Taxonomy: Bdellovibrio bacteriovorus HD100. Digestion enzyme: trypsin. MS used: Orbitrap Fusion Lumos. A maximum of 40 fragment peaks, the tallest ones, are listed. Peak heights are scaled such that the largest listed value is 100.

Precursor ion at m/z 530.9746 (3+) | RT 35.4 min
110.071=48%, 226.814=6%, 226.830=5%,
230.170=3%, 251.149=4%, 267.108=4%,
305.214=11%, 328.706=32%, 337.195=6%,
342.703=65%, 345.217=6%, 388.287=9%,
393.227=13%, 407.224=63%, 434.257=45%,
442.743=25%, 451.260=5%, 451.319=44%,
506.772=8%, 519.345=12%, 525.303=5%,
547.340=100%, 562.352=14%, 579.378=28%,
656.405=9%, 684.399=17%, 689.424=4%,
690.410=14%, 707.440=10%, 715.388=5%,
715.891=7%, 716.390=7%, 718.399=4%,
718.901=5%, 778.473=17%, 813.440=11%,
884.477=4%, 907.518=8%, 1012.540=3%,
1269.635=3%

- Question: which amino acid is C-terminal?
  That is lysine (K).

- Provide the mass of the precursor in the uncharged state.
  Multiplying (m/z − 1.00728) by 3 gives a neutral mass of 1589.902 Da.

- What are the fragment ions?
  451.319 -> y1 +K[+304.2071], 579.378 -> y2 +Q, 707.440 -> y3 +Q, 778.473 -> y4 +A, 907.518 -> y5 +E, 434.257 -> b1 +[+304.2071]-E, 547.340 -> b2 +L, 684.399 -> b3 +H, 342.703 -> b3++, 813.440 -> b4 +E, 407.224 -> b4++, 884.477 -> b5 +A, 442.743 -> b5++, 1012.540 -> b6 +Q, 506.772 -> b6++, 562.352 -> y2-NH3, 689.424 -> y3-H2O, 690.410 -> y3-NH3, 519.345 -> a2, 656.405 -> a3, 525.303 -> prec-NH3+++, 251.149 -> int LH, 267.108 -> int HE, 110.071 -> H immonium, 305.214 -> tag ion

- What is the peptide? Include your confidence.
  [+304.2071]-ELHEAQQK[+304.2071], 0.99

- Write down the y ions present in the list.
  y1, y2, y3, y4 and y5.

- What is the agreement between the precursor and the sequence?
  Computed m/z 530.9747, giving -0.2 ppm error.

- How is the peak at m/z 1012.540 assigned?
  Ion b6 is the peak at m/z 1012.540: the first 6 residues (ELHEAQ), charge 1+.

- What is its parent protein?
  Cyclic nucleotide-binding domain-containing protein (Bd3374, Q6MI06), residues 155 to 162.